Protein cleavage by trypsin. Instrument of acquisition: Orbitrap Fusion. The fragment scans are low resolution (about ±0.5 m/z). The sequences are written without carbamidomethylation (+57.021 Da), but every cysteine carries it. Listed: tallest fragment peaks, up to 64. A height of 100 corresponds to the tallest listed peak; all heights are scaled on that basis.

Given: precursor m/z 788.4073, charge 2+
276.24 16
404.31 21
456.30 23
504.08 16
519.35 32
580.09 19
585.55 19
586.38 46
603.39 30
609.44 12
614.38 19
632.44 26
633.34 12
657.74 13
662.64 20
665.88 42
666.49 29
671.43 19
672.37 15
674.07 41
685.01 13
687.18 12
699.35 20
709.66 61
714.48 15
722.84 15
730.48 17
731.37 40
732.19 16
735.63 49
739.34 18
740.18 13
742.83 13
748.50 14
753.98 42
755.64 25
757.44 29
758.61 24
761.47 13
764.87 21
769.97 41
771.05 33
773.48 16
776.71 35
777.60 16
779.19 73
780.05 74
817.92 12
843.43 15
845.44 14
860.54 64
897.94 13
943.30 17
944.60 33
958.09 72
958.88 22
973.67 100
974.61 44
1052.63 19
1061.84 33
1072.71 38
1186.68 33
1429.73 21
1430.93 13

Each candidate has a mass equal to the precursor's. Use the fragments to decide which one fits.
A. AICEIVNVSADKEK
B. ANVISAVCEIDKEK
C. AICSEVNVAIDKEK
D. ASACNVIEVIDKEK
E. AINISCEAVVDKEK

D
Ion types: b and y; matched: 5 for A, 7 for B, 6 for C, 16 for D and 5 for E.

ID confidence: 99%
Peak assignments:
276.24 → y2
404.31 → y3
519.35 → y4
586.38 → b6-NH3
603.39 → b6
614.38 → y5-H2O
632.44 → y5
633.34 → y5 isotope
674.07 → y11 2+
699.35 → b7-NH3
709.66 → y12 2+
714.48 → y6-NH3
731.37 → y6
732.19 → y6 isotope
779.19 → parent-H2O 2+
845.44 → b8
860.54 → y7
944.60 → b9
973.67 → y8
974.61 → y8 isotope
1072.71 → y9
1186.68 → y10
1429.73 → b13
1430.93 → b13 isotope